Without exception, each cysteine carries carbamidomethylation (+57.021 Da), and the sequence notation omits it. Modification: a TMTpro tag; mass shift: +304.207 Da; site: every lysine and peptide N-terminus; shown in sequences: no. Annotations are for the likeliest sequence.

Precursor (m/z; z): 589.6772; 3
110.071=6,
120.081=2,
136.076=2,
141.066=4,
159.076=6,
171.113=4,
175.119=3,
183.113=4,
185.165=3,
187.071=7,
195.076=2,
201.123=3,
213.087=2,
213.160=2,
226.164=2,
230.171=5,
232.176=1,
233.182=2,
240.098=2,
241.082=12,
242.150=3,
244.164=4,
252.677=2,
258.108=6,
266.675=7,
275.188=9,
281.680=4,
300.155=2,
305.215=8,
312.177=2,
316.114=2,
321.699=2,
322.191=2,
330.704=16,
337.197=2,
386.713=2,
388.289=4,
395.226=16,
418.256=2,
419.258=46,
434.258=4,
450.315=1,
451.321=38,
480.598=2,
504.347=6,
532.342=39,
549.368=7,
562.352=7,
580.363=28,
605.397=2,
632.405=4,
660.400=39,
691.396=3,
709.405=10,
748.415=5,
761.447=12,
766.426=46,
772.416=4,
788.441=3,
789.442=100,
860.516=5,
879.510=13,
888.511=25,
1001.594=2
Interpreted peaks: 451.321 y1; 226.164 y1++; 580.363 y2; 709.405 y3; 766.426 y4; 879.510 y5; 419.258 b1; 532.342 b2; 660.400 b3; 789.442 b4; 888.511 b5; 1001.594 b6; 562.352 y2-H2O; 281.680 y2-H2O++; 691.396 y3-H2O; 748.415 y4-H2O; 772.416 b4-NH3; 504.347 a2; 632.405 a3; 761.447 a4; 860.516 a5; 159.076 int. GE-CO; 171.113 int. LG; 185.165 int. VL-CO; 187.071 int. GE; 213.160 int. VL; 240.098 int. QE-H2O; 242.150 int. LQ; 258.108 int. QE; 300.155 int. LGE; 316.114 int. GEE; 305.215 tag ion
Hits:
1. NLQEVLGEEK: 99%
Formula: C65[13C]14H133N15[15N]4O25
Error: +1.5 ppm
Intensity explained: 78%
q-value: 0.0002
Protein match: Tyrosine--tRNA ligase, cytoplasmic (YARS1, P54577)
Location: 17-26
Organism: Homo sapiens
Residues the ladder does not order: none

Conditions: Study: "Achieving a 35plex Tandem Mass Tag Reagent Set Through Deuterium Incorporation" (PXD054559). The sample was taken from Homo sapiens. Sample details: material: cells. Enzyme: trypsin. Fragmentation technique: HCD.